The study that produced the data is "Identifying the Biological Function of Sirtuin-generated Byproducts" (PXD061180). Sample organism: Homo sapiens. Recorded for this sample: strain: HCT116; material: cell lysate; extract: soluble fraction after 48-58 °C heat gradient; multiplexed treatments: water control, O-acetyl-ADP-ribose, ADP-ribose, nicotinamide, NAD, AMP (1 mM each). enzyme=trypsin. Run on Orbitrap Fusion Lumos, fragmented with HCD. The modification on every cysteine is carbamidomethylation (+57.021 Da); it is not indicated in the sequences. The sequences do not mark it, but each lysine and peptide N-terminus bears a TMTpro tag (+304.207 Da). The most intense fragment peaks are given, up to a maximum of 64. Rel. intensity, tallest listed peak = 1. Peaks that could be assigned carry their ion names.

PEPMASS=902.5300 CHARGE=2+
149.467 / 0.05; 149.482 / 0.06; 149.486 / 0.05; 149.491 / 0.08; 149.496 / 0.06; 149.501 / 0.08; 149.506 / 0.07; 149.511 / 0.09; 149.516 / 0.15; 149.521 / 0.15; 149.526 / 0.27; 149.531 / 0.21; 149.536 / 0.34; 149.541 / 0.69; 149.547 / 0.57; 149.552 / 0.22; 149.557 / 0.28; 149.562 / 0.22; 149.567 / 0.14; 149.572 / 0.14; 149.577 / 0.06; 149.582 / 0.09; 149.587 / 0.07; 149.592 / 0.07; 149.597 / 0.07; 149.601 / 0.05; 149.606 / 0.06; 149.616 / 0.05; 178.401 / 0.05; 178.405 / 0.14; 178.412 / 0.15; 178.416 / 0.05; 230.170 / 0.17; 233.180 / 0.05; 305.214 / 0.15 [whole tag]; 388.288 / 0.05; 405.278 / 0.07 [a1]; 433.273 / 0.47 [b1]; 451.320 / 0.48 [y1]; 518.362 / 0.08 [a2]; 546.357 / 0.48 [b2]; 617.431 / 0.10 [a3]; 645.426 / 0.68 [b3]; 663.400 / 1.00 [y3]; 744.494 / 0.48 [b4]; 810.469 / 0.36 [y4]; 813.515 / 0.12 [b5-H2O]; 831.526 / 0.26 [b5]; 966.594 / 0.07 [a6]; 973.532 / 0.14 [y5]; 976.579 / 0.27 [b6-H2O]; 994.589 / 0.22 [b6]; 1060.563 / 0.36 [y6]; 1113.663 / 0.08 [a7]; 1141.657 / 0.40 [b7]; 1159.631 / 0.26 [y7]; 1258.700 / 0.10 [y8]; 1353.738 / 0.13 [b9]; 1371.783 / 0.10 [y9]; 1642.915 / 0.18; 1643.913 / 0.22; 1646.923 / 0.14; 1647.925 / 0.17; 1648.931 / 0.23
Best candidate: QLVVSYFPDK (confident, 99%)
Chemical formula: C73[13C]14H136N14[15N]4O22
Calculated mass: 1803.0428 Da
Precursor mass error: +1.5 ppm
Matched intensity: 53%
Bond coverage: 8 of 9
Protein match: Transmembrane protein 41A (TMEM41A, Q96HV5)
Species: Homo sapiens
Measured neutral mass: 1803.045 Da